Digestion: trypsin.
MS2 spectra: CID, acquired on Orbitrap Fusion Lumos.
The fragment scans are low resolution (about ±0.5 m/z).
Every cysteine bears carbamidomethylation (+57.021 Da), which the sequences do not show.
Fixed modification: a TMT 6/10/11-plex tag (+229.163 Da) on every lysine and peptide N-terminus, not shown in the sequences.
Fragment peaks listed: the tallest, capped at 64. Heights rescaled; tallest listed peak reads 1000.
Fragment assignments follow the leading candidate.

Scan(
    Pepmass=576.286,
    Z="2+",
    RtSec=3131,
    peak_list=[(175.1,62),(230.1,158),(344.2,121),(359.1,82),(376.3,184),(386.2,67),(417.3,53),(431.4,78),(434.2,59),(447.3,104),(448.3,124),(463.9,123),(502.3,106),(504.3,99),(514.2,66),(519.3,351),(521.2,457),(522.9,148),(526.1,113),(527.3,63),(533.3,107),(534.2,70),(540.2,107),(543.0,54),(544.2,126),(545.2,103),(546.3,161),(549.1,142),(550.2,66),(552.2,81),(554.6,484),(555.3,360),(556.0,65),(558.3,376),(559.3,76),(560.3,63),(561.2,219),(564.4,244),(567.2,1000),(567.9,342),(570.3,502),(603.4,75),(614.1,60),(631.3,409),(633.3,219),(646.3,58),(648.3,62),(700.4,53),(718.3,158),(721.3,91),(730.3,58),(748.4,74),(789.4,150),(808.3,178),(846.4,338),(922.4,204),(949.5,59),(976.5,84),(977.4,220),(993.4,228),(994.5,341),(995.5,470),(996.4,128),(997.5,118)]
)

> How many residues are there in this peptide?
9 residues in total.

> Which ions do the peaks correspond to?
175.1 → y1 +R
434.2 → y4 +AGM
521.2 → y5 +S
721.3 → y7 +AE
808.3 → y8 +S
344.2 → b1 +N
431.4 → b2 +S
502.3 → b3 +A
631.3 → b4 +E
718.3 → b5 +S
789.4 → b6 +A
846.4 → b7 +G
977.4 → b8 +M
417.3 → y4-NH3
700.4 → b5-H2O
603.4 → a4
949.5 → a8
567.2 → parent-H2O 2+

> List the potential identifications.
NSAESAGMR, 99%